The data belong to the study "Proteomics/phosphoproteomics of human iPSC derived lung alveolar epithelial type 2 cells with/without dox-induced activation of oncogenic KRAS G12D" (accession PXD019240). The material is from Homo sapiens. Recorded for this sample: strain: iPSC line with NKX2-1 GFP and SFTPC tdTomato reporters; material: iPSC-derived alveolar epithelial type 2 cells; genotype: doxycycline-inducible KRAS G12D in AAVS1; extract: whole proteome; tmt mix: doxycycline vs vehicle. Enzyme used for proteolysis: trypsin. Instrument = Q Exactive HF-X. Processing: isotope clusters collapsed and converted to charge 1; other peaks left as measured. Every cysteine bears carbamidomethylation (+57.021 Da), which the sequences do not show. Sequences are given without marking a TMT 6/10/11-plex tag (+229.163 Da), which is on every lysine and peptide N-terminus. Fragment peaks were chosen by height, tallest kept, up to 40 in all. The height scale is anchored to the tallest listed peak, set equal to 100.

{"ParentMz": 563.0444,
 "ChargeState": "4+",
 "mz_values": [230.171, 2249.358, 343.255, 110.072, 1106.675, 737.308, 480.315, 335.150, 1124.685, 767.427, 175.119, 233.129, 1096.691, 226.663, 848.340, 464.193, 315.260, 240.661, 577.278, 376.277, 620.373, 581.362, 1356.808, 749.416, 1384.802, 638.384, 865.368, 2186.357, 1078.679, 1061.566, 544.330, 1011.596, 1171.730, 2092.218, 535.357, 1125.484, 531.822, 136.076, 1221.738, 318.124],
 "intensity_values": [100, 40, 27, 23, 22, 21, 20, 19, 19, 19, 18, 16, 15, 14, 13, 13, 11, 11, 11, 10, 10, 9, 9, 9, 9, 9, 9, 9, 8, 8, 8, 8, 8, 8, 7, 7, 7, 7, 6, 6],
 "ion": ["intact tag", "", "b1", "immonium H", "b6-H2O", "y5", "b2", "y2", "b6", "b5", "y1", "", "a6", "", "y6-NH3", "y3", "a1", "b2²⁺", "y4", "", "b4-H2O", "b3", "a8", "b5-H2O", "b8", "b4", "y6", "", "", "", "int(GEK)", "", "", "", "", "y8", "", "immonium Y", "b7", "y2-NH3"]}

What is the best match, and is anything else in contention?
#1 IHTGEKPYQCIECR | 99%

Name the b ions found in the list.
b1, b2, b3, b4, b5, b6, b7 and b8.

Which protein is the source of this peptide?
Zinc finger protein 544 (ZNF544, Q6NX49), residues 429 to 442.

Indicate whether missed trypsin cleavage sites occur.
No.